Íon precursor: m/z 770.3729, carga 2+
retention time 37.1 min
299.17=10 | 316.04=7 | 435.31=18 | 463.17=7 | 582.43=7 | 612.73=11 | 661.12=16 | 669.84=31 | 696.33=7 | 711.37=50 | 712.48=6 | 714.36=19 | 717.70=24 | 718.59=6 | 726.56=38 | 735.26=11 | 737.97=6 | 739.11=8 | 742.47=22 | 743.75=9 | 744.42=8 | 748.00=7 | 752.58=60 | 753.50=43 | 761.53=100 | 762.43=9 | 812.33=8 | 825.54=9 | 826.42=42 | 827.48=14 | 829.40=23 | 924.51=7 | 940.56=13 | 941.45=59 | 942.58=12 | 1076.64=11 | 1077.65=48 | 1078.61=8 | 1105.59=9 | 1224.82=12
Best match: SNNFK(+8)DDFEK(+8)NR(+10)
Confidence: 99%
Mods: a heavy SILAC label on K5, a heavy SILAC label on K10 and a heavy SILAC label on R12
Molecular formula: C46[13C]18H96N12[15N]8O23
Theoretical neutral mass: 1538.7324 Da
Precursor mass error: -0.7 ppm
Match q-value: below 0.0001
Taxon: Staphylococcus aureus
Order not fixed by the main ion series: S1-N2, F8-E9, N11-R12
Marked peaks:
  299.17 y2
  316.04 b3
  435.31 y3
  463.17 b4
  582.43 b5-NH3
  669.84 y10++
  696.33 b6-H2O
  711.37 y5
  712.48 y5 isotope
  714.36 b6
  761.53 prec-H2O++
  812.33 b7-NH3
  826.42 y6
  827.48 y6 isotope
  829.40 b7
  924.51 y7-NH3
  941.45 y7
  942.58 y7 isotope
  1077.65 y8
  1078.61 y8 isotope
  1105.59 b9
  1224.82 y9

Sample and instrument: Species sampled: Staphylococcus aureus subsp. aureus str. Newman. Peptides were produced with trypsin as the protease. Precursor fragmentation: CID. Expect fragment mass errors of up to 0.5 m/z.